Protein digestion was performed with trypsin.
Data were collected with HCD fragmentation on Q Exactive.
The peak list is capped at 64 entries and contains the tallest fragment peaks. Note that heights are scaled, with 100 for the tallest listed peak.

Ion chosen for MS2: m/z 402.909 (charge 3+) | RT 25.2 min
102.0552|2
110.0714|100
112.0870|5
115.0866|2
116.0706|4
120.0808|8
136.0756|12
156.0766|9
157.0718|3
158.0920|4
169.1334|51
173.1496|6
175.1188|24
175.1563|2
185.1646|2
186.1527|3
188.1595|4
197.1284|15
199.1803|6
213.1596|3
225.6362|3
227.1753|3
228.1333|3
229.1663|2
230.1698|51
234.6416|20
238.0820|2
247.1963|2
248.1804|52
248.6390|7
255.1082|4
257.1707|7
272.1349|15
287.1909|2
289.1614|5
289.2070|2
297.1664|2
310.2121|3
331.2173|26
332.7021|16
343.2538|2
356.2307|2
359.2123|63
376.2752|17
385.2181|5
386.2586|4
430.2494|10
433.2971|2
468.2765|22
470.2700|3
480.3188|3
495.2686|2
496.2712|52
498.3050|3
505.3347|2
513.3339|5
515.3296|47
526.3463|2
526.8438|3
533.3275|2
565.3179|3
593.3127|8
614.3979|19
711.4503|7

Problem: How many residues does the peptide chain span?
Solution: Number of residues: 8.

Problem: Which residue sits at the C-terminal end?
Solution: R = arginine.

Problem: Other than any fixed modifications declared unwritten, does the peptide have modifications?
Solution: Yes. Modification list: a TMT 6/10/11-plex tag on the N-terminus.

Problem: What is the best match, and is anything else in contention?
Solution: [+229.1629]-EHPVLLNR
Confidence: 0.99

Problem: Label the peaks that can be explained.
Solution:
m/z 102.0552: imm(E)
m/z 110.0714: imm(H)
m/z 112.0870: imm(R-NH3)
m/z 158.0920: y1-NH3
m/z 169.1334: internal-PV-CO
m/z 175.1188: y1
m/z 185.1646: internal-VL-CO
m/z 197.1284: internal-PV
m/z 199.1803: internal-LL-CO
m/z 213.1596: internal-VL
m/z 227.1753: internal-LL
m/z 228.1333: internal-LN
m/z 230.1698: whole tag
m/z 248.6390: b2²⁺
m/z 272.1349: y2-NH3
m/z 289.1614: y2
m/z 297.1664: b3²⁺
m/z 310.2121: internal-PVL
m/z 331.2173: a1
m/z 356.2307: y6²⁺
m/z 359.2123: b1
m/z 385.2181: y3-NH3
m/z 468.2765: a2
m/z 496.2712: b2
m/z 498.3050: y4-NH3
m/z 515.3296: y4
m/z 614.3979: y5
m/z 711.4503: y6

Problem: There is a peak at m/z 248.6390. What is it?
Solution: Peak m/z 248.6390 -> b2²⁺: the first 2 residues (EH), charge 2+.